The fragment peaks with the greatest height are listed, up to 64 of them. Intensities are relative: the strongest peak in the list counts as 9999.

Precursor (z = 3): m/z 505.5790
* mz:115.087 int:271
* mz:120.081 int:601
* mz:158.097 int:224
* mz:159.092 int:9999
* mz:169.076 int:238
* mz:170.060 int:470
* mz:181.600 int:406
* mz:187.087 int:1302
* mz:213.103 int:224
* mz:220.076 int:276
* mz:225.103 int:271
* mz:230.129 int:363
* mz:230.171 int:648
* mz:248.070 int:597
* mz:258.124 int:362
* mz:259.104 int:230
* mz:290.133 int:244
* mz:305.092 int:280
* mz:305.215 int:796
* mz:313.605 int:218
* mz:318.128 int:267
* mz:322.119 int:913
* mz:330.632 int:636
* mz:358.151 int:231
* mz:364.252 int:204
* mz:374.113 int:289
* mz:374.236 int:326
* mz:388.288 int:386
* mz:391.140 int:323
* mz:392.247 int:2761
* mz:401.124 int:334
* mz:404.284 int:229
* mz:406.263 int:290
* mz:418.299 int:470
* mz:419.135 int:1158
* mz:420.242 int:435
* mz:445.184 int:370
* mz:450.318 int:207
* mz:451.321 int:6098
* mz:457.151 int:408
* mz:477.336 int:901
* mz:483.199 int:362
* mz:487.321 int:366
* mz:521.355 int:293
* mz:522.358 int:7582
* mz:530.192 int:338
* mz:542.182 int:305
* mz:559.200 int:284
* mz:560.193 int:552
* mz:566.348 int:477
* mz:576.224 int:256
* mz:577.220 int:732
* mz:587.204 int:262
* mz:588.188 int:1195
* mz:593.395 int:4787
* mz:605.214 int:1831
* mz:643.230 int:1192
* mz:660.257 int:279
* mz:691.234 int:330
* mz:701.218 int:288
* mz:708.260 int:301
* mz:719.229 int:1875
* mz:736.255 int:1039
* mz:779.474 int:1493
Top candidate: C(cam)SGNWMWAAK(tmtpro), 99%
From protein: Phosphoribosylformylglycinamidine synthase (Pfas, Q5SUR0) | Residues: 763-772 | Species: Mus musculus | Neutral mass: 1513.715 Da | Residues whose order the peaks leave open: C1-S2
Explained peaks: immonium W 159.092; a2 220.076; int(WA-CO) 230.129; b2 248.070; int(WA) 258.124; int(SGN) 259.104; int(WM-CO) 290.133; b3 305.092; intact tag 305.215; int(WM) 318.128; int(GNW) 358.151; a4 391.140; b4-H2O 401.124; b4 419.135; int(SGNW) 445.184; y1 451.321; y2 522.358; a5 577.220; b5-H2O 587.204; b5-NH3 588.188; y3 593.395; b5 605.214; a6 708.260; b6-NH3 719.229; b6 736.255; y4 779.474

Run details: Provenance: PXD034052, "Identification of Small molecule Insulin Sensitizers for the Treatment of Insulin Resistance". Sample origin: Mus musculus. The sample: multiplex: pooled TMTpro-16plex channels of mixed experimental conditions. Proteins were subjected to digestion with trypsin. The mass spectrometer used was Orbitrap Eclipse, with HCD as the fragmentation method.